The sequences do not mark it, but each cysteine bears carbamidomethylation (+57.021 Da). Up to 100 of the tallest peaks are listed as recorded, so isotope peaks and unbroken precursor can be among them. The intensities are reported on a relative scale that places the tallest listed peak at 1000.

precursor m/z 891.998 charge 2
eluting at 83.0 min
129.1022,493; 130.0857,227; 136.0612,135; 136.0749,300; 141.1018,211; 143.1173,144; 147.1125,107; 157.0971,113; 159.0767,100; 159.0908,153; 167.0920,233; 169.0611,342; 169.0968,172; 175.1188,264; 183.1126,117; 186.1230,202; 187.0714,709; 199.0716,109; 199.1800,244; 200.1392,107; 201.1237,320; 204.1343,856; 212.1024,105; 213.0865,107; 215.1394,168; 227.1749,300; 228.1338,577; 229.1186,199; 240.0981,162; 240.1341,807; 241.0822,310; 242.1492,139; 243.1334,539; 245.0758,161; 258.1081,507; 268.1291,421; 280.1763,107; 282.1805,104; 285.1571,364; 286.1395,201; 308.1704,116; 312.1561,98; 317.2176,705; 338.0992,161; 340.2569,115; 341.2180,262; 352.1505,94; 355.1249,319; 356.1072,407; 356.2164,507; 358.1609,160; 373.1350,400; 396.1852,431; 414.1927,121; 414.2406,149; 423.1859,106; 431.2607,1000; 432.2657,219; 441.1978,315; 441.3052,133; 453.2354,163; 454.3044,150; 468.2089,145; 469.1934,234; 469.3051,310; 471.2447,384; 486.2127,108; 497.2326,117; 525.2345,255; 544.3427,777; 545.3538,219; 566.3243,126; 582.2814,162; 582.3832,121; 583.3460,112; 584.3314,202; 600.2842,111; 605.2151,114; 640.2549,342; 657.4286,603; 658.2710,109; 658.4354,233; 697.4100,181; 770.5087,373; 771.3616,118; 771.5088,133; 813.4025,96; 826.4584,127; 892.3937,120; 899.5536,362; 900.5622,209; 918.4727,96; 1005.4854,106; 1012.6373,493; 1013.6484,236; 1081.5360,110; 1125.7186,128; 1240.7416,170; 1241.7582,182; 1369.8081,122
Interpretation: unknown
Neutral mass: 1781.981 Da

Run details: The sample was prepared from Escherichia coli. Digestion was done with trypsin. Recorded with HCD fragmentation (instrument: Q Exactive).